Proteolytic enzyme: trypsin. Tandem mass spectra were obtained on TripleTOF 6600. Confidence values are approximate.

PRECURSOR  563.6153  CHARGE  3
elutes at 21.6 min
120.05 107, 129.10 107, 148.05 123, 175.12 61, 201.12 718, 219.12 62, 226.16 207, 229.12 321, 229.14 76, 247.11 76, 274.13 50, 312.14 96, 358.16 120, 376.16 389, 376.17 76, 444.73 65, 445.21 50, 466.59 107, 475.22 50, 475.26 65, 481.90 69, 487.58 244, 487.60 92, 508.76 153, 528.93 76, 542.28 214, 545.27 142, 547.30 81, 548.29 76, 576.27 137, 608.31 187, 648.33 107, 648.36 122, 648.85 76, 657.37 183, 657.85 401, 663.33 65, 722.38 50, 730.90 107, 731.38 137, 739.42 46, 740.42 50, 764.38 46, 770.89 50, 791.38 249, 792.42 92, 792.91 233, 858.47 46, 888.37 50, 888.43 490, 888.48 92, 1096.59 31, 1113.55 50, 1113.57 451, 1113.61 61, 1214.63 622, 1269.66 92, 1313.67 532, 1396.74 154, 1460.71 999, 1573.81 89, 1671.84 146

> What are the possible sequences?
  DLM(+15.99)VTPKPEDC(+57.02)IVR - 99%

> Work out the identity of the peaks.
y1 = 175.12, a2 = 201.12, PK internal = 226.16, b2 = 229.12, M(+15.99)V internal = 247.11, b3 = 376.16, M(+15.99)VTP internal = 445.21, b4 = 475.22, y12+++ = 487.58, y8++ = 508.76, p-CH4SO+++ = 542.28, y4 = 547.30, y9-H2O++ = 548.29, b5 = 576.27, y11-H2O++ = 648.33, y6 = 791.38, y7 = 888.43, y9 = 1113.57, y10 = 1214.63, y11 = 1313.67, y12 = 1460.71, y13 = 1573.81